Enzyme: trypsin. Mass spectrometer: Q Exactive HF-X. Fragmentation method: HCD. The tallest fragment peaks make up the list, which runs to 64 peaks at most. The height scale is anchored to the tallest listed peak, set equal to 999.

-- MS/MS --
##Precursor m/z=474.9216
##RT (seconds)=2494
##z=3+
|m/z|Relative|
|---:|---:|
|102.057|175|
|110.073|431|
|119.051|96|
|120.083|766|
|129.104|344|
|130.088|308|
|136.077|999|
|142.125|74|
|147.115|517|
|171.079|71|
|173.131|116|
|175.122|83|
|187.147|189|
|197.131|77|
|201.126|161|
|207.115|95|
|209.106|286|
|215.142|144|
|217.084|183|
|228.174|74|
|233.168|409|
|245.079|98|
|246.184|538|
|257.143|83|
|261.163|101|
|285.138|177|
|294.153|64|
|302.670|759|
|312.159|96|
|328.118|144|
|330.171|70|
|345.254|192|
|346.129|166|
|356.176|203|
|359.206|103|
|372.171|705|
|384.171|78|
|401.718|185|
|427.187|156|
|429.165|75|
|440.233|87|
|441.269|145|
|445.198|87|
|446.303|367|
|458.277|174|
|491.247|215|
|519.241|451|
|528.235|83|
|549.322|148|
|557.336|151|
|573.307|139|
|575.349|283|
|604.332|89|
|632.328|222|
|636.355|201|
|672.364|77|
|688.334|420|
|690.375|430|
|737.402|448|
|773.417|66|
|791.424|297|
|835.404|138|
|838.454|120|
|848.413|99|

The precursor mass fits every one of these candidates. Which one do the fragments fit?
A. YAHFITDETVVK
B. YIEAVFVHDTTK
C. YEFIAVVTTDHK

A, namely YAHFITDETVVK. The matched b and y ions number 11 for A, 1 for B and 1 for C.

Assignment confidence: almost certain, 99%
Ion assignments: 147.12 y1, 246.18 y2, 345.25 y3, 173.13 y3^2, 446.30 y4, 575.35 y5, 690.38 y6, 791.42 y7, 372.17 b3, 519.24 b4, 632.33 b5, 848.41 b7, 129.10 y1-H2O, 130.09 y1-NH3, 228.17 y2-H2O, 215.14 y4-NH3^2, 557.34 y5-H2O, 672.36 y6-H2O, 773.42 y7-H2O, 207.12 a2, 491.25 a4, 604.33 a5, 201.13 internal TV, 209.11 internal AH, 217.08 internal TD, 245.08 internal DE, 257.14 internal HF-CO, 285.14 internal HF, 312.16 internal ITD-H2O, 328.12 internal TDE-H2O, 330.17 internal ITD, 346.13 internal TDE, 356.18 internal AHF, 445.20 internal DETV, 102.06 imm. E, 110.07 imm. H, 120.08 imm. F, 136.08 imm. Y
Probable co-eluting peptide: LFDDVSPR/2 at m/z 474.75, with 175.12 y1, 261.16 b2, 359.21 y3, 458.28 y4, 573.31 y5, 688.33 y6, 835.40 y7